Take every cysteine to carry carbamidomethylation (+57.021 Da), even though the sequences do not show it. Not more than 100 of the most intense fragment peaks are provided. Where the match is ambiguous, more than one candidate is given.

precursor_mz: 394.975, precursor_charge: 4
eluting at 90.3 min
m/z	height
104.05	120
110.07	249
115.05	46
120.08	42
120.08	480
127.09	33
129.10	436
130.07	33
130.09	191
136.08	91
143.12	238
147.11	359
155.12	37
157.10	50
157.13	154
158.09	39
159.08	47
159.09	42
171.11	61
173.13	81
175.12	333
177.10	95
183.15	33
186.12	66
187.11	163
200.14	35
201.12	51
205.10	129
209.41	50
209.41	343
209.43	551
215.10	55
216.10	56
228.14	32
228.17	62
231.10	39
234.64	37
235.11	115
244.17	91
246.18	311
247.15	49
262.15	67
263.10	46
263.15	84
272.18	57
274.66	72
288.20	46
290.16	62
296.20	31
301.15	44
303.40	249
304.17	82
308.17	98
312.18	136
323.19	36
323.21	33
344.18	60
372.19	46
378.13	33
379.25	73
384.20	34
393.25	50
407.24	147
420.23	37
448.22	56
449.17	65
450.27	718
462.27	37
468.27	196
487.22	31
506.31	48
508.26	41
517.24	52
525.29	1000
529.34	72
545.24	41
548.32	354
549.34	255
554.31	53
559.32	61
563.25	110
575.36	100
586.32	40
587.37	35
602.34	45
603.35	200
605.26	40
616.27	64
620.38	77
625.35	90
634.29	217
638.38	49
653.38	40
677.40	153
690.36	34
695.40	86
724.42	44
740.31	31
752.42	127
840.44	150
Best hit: VGIHVFATGGIGGVHR (prob. 99%)
Calculated monoisotopic mass: 1575.8634 Da
Stretches of unproven order: V1-G2, I3-H4, G13-V14
Fragment assignments: 175.12 y1+; 312.18 y2+; 468.27 y4+; 234.64 y4++; 525.29 y5+; 263.15 y5++; 638.38 y6+; 695.40 y7+; 752.42 y8+; 157.10 b2+; 407.24 b4+; 506.31 b5+; 653.38 b6+; 724.42 b7+; 158.09 y1-NH3+; 508.26 y5-NH3+; 129.10 a2+; 379.25 a4+; 216.10 TGG internal; 228.14 GGI internal; 308.17 GIH internal; 384.20 HVF internal; 110.07 immonium H; 120.08 immonium F

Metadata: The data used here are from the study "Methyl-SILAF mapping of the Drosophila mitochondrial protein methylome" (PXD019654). Sample organism: Drosophila melanogaster. The protease used was trypsin. Precursors were fragmented using HCD.